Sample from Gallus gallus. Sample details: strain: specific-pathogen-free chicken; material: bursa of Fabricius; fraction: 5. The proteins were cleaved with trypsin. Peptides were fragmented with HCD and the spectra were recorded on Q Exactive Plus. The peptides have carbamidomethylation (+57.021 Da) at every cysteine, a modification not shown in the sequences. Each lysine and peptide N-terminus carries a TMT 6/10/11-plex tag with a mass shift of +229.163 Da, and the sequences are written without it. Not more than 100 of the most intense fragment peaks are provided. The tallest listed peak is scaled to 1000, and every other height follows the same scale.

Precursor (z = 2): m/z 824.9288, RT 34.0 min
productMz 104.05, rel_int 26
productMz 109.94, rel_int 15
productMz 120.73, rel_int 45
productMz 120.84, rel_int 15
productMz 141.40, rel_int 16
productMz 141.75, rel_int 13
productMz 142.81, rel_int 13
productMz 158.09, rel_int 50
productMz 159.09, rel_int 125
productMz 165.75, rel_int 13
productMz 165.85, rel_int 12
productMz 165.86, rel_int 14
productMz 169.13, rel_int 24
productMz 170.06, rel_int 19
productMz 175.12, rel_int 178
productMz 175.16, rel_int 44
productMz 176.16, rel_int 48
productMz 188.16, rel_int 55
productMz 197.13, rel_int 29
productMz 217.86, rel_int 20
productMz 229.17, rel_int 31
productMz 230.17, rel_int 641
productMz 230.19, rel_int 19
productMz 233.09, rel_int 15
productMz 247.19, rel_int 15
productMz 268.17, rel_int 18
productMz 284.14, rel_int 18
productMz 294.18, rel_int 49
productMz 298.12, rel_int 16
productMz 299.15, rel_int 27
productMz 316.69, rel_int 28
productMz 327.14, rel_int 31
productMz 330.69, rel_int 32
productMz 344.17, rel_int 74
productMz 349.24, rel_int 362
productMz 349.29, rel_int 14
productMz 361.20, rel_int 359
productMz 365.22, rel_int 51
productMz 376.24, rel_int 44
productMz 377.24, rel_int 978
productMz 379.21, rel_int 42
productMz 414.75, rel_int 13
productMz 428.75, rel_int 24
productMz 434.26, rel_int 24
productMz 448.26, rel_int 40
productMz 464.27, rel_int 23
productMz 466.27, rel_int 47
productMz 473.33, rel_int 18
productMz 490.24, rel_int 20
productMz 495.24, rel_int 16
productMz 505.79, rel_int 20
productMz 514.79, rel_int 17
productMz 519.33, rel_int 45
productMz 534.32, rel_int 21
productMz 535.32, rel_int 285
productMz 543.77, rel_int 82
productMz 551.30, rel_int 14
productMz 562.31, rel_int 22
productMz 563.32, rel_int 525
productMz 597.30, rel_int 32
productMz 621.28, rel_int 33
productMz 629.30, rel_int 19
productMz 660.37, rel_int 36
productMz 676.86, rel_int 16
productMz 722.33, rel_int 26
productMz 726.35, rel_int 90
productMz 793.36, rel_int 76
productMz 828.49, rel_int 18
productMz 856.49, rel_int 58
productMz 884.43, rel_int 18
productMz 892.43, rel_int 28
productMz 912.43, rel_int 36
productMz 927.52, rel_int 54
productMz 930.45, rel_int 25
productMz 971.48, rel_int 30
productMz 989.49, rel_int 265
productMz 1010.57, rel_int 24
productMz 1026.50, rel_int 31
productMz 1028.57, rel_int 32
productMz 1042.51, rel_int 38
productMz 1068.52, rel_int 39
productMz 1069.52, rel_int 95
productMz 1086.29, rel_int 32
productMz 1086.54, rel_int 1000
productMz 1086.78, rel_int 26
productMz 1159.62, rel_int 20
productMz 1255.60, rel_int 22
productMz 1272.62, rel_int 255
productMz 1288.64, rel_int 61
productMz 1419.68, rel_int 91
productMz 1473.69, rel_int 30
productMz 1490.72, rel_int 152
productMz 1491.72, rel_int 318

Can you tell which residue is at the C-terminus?
R, arginine.

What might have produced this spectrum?
FWPPVATMEWR
Confidence in the match: secure
Next best: none

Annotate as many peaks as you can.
[(175.12, "y1"), (361.20, "y2"), (490.24, "y3"), (621.28, "y4"), (722.33, "y5"), (793.36, "y6"), (892.43, "y7"), (989.49, "y8"), (495.24, "y8^2"), (1086.54, "y9"), (543.77, "y9^2"), (1272.62, "y10"), (377.24, "b1"), (563.32, "b2"), (660.37, "b3"), (856.49, "b5"), (927.52, "b6"), (1028.57, "b7"), (1159.62, "b8"), (158.09, "y1-17"), (344.17, "y2-17"), (971.48, "y8-18"), (1068.52, "y9-18"), (1069.52, "y9-17"), (1255.60, "y10-17"), (1010.57, "b7-18"), (349.24, "a1"), (535.32, "a2"), (828.49, "a5"), (169.13, "int(PV-28)"), (197.13, "int(PV)"), (233.09, "int(TM)"), (268.17, "int(PVA)"), (284.14, "int(WP)"), (294.18, "int(PPV)"), (365.22, "int(PPVA)"), (466.27, "int(PPVAT)"), (597.30, "int(PPVATM)"), (629.30, "int(PVATME)"), (104.05, "M immonium"), (159.09, "W immonium"), (230.17, "whole tag")]

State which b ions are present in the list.
b1, b2, b3, b5, b6, b7 and b8.